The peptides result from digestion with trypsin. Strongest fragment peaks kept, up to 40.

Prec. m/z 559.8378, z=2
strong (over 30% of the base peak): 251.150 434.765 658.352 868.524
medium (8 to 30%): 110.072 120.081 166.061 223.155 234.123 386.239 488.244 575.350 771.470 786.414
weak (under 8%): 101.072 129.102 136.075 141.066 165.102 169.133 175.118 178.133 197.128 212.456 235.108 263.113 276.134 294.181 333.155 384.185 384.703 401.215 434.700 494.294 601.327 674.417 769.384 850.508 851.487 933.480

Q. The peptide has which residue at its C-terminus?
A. R = arginine.

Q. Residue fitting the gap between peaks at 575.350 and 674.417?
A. The gap equals 99.067 and corresponds to valine (V), which has a residue mass of 99.068.

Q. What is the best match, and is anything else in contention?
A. LHPPVTVISR (0.99)

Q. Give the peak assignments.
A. 175.118 = y1; 575.350 = y5; 674.417 = y6; 771.470 = y7; 386.239 = y7 2+; 868.524 = y8; 434.765 = y8 2+; 251.150 = b2; 850.508 = y8-H2O; 494.294 = y9-H2O 2+; 223.155 = a2; 169.133 = internal-PV-CO; 197.128 = internal-PV; 294.181 = internal-PPV; 110.072 = H immonium
Probable second peptide in the scan: ADFQGISPER, charge 2, m/z 560.28; its peaks: 401.215 = y3; 488.244 = y4; 601.327 = y5; 658.352 = y6; 933.480 = y8